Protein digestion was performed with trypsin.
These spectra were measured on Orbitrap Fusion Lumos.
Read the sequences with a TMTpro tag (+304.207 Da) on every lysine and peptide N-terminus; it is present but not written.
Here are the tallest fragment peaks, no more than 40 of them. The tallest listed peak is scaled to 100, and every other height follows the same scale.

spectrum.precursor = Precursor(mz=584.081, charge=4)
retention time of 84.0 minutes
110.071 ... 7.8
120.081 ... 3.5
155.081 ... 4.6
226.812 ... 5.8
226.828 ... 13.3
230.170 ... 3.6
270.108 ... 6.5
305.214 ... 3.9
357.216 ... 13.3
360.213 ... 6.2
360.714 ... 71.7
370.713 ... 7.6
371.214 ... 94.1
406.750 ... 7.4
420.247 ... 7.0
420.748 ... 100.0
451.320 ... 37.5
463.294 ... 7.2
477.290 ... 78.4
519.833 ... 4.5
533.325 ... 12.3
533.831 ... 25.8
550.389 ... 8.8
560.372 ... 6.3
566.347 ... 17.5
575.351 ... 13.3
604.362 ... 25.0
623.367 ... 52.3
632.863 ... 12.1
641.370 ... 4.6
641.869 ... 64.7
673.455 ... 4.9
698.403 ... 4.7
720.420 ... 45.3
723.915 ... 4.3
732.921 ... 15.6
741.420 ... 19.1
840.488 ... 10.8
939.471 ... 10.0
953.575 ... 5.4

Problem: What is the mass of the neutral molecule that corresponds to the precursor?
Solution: 2332.295 Da [(m/z − 1.00728) × 4].

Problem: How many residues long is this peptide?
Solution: Length: 16 residues.

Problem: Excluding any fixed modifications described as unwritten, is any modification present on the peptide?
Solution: Nope.

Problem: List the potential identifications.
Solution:
1) LDAHVLITDLSMPGDK (99%)

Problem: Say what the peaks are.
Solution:
420.75: b5++
371.21: b4++
477.29: b6++
360.71: y4++
641.87: b9++
623.37: y3
720.42: y4
451.32: y1
533.83: b7++
604.36: b3
741.42: b4
566.35: y2
732.92: b11-H2O++
575.35: b8-H2O++
533.33: b2
632.86: b9-H2O++
840.49: b5
110.07: imm. H
270.11: int PGD
953.58: b6
155.08: int PG
305.21: intact tag

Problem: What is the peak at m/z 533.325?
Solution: The signal at m/z 533.325 is annotated b2: the first 2 residues (LD), charge 1+.